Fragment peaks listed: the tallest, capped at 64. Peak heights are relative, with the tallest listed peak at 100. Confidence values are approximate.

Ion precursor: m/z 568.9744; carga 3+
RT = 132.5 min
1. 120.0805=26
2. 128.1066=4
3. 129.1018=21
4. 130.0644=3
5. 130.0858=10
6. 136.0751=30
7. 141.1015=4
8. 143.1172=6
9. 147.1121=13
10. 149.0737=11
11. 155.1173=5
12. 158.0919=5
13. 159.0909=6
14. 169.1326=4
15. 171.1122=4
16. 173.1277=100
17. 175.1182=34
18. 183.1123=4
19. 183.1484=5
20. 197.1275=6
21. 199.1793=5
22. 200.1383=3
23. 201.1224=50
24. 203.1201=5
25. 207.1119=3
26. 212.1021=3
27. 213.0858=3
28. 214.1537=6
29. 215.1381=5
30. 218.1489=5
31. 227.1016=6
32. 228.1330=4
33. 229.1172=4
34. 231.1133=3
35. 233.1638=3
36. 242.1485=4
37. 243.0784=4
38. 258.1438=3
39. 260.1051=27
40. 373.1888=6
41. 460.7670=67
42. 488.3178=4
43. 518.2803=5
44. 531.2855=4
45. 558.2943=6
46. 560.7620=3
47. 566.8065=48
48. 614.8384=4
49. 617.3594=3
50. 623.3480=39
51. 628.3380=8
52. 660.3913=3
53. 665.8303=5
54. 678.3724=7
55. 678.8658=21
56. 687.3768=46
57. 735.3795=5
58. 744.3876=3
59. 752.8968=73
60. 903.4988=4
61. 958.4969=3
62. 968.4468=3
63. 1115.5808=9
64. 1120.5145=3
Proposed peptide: SLMQLPDFRESILR
Probability: 0.99
Lower-ranked matches: none
Molecular formula: C75H125N21O22S
Calculated mass: 1703.9029 Da
Backbone bonds with an ion: 9 of 13
Protein's organism: Sparus aurata
Residues whose order the peaks leave open: S1-L2, F8-R9, S11-L13
Fragment matches: a2 173.1277, y12++ 752.8968, y7++ 460.7670, b2 201.1224, y9++ 566.8065, y11++ 687.3768, y10++ 623.3480, y1 175.1182, int. MQ 260.1051, imm F 120.0805, y11-NH3++ 678.8658, y9-NH3 1115.5808, y11-H2O++ 678.3724, int. LMQ 373.1888, int. QL-CO 214.1537, y9-NH3++ 558.2943, y1-NH3 158.0919, y8++ 518.2803, b2-H2O 183.1123, y10-NH3++ 614.8384, int. QL 242.1485, y7-NH3 903.4988, y4 488.3178, int. PD 213.0858, y5 617.3594, y12-NH3++ 744.3876

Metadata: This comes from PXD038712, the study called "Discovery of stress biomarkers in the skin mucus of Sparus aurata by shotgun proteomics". The sample derives from Sparus aurata. Proteins were cut into peptides with trypsin. Acquisition was done on Q Exactive.